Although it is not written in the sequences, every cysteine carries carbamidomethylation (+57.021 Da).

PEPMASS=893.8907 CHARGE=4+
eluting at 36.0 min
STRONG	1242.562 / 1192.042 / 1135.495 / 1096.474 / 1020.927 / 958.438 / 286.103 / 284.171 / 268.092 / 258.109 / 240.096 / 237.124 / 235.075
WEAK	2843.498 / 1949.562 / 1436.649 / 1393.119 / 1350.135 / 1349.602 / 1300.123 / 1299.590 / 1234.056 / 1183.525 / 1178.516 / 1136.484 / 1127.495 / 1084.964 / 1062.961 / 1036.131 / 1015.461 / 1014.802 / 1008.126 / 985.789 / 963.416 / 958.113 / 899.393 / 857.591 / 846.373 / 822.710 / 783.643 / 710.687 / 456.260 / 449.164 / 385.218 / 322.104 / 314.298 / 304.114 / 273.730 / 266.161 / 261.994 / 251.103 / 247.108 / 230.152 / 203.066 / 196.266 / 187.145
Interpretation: DSTYSM(+15.99)SSTLTLTKDEYERHN(+0.98)SYTCEATHK
Confidence in the match: 90%
Modifications: oxidation on M6 and deamidation on N21
Theoretical neutral mass: 3571.5355 Da
Bond coverage: 17 of 29
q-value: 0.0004
Precursor neutral mass: 3571.534 Da
Order not fixed by the main ion series: D1-S2, S5-M6, T9-L10, E16-N21, S22-Y23, T24-E26, H29-K30
Annotated peaks: 284.171 -> y2 +HK | 385.218 -> y3 +T | 456.260 -> y4 +A | 846.373 -> y7 +TCE | 1096.474 -> y9 +SY | 963.416 -> y15^2+ | 1020.927 -> y16^2+ +D | 1084.964 -> y17^2+ +K | 1135.495 -> y18^2+ +T | 1192.042 -> y19^2+ +L | 1242.562 -> y20^2+ +T | 1349.602 -> y22^2+ +TL | 1393.119 -> y23^2+ +S | 1436.649 -> y24^2+ +S | 958.113 -> y24^3+ | 1036.131 -> y26^3+ +SM(+15.99) | 203.066 -> b2 +DS | 304.114 -> b3 +T | 266.161 -> y2-H2O | 1183.525 -> y19-NH3^2+ | 1234.056 -> y20-NH3^2+ | 286.103 -> b3-H2O | 449.164 -> b4-H2O | 230.152 -> internal TK | 235.075 -> internal SM(+15.99) | 251.103 -> internal YS

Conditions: The specimen is from Homo sapiens. Sample details: strain: HUDEP-2. Protease for the digest: trypsin. Peptides were fragmented with HCD and the spectra were recorded on Q Exactive.